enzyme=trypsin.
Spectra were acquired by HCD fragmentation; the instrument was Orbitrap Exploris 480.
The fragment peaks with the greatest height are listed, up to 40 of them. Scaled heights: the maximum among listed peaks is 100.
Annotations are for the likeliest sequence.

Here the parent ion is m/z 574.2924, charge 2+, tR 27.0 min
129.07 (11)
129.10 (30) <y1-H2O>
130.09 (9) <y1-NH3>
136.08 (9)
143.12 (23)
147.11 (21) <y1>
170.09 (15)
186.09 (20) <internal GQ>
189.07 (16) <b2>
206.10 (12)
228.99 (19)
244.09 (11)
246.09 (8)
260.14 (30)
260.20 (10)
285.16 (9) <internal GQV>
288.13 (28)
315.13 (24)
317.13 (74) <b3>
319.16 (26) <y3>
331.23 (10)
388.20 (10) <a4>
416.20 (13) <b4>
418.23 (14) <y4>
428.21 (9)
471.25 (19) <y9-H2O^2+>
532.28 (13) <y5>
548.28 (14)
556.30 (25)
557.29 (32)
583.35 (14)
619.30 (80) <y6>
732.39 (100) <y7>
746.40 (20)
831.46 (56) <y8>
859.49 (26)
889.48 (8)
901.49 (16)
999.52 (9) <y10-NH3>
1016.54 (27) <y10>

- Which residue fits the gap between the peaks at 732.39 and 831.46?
  They sit 99.07 apart, and that matches valine (V) (residue mass 99.07).

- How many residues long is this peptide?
  It has 11 residues.

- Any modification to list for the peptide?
  Nope.

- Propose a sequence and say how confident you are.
  1) MGQVISNVGDK, high

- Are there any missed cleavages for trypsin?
  None.

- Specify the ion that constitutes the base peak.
  The ion observed at m/z 732.39 is y7. It represents the last 7 residues (ISNVGDK), charge 1+.

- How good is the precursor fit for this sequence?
  A theoretical m/z of 574.2924 puts the error at -0.1 ppm.